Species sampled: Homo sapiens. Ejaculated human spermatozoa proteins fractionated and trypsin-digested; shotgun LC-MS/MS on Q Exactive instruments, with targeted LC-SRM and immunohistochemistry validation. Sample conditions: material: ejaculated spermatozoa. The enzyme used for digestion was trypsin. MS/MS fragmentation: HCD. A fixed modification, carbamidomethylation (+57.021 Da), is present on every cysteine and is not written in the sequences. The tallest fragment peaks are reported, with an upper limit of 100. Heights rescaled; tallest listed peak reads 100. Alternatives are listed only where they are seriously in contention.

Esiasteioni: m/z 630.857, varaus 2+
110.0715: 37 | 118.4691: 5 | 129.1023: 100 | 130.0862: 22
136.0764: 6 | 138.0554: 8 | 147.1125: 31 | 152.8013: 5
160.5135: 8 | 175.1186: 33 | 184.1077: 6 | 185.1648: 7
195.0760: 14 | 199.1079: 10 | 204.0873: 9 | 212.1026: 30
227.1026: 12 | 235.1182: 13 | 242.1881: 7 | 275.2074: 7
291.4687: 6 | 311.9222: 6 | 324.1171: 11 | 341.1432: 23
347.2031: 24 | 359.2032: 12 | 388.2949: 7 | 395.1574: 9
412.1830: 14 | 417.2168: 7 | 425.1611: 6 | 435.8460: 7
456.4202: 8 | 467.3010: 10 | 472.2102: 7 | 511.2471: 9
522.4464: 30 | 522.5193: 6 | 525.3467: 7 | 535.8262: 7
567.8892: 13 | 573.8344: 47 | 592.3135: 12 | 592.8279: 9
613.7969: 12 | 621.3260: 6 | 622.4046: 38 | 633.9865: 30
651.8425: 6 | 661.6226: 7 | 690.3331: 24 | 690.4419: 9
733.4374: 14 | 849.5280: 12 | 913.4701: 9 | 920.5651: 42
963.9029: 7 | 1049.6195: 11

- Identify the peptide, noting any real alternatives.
  NPEAVQPHLKK
Probability correct: 99%

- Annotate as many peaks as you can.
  [(147.1125, "y1"), (275.2074, "y2"), (388.2949, "y3"), (525.3467, "y4"), (622.4046, "y5"), (849.5280, "y7"), (920.5651, "y8"), (1049.6195, "y9"), (573.8344, "y10²⁺"), (212.1026, "b2"), (341.1432, "b3"), (412.1830, "b4"), (511.2471, "b5"), (129.1023, "y1-H2O"), (130.0862, "y1-NH3"), (733.4374, "y6-NH3"), (195.0760, "b2-NH3"), (324.1171, "b3-NH3"), (395.1574, "b4-NH3"), (184.1077, "a2"), (199.1079, "int PE-CO"), (227.1026, "int PE"), (235.1182, "int PH"), (242.1881, "int LK"), (110.0715, "imm(H)")]